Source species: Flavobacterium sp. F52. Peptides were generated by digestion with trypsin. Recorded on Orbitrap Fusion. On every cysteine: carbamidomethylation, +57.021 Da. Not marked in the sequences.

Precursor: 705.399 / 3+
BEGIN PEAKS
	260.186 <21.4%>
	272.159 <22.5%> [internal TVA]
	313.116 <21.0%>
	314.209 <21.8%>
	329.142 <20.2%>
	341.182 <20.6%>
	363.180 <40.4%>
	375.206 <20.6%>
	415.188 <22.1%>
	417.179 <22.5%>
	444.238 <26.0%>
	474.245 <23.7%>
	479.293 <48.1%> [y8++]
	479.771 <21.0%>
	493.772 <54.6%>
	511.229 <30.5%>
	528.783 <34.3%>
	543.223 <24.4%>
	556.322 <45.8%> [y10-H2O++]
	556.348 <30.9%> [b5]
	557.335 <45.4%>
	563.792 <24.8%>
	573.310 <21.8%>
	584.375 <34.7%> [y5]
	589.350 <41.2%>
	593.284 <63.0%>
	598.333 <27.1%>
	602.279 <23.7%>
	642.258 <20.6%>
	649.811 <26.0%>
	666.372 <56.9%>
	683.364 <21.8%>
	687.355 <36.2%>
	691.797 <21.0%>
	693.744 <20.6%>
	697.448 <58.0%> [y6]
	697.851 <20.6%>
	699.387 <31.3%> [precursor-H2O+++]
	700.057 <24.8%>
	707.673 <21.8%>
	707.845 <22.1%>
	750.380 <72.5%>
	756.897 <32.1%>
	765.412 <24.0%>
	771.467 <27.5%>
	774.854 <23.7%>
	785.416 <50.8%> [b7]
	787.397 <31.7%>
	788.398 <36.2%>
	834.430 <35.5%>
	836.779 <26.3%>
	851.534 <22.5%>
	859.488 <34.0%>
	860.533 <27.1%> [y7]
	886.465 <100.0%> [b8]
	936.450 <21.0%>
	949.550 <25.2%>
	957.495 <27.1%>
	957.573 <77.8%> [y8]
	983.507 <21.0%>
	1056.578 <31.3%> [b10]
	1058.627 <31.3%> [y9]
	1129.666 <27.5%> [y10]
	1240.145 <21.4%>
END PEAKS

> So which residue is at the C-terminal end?
K (lysine).

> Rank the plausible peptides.
1. VPFIVDNTVATPYLLNPIK (prob. 99%)

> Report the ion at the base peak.
m/z 886.465 is assigned as b8, that is, the first 8 residues (VPFIVDNT), charge 1+.

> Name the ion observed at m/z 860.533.
Peak m/z 860.533 -> y7: the last 7 residues (YLLNPIK), charge 1+.